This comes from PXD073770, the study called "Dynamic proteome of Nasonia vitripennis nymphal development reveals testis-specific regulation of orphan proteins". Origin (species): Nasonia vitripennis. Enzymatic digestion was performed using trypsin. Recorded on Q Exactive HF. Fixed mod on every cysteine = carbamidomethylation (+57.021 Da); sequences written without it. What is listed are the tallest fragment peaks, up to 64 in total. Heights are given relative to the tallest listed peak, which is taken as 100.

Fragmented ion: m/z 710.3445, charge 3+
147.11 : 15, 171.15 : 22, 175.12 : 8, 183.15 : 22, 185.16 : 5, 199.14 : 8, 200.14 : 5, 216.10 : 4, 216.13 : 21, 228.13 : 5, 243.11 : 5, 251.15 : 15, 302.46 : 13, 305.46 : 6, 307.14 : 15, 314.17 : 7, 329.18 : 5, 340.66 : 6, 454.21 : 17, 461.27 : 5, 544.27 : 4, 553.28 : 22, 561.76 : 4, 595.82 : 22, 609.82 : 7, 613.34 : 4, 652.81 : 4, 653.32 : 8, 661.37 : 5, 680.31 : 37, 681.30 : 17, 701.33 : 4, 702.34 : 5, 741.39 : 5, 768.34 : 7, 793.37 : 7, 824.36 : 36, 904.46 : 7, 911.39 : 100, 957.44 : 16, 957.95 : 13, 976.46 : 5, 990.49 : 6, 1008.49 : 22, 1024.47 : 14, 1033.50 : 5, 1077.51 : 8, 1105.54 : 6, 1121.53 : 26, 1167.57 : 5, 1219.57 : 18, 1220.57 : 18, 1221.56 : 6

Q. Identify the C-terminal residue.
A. The residue is lysine (K).

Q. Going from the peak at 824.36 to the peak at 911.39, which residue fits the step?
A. A difference of 87.03 is observed; it matches serine (S), residue mass 87.03.

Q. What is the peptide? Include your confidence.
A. SKGLDKEYSPISGSPEFCK
ID confidence: very strong
Also possible: none found

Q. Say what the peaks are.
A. 147.11 y1, 216.13 b2, 307.14 y2, 340.66 y5++, 454.21 y3, 544.27 b10-H2O++, 553.28 b10++, 609.82 b11++, 680.31 y5, 824.36 y7, 911.39 y8, 957.44 y17++, 990.49 b9-H2O, 1008.49 b9, 1024.47 y9, 1105.54 b10, 1121.53 y10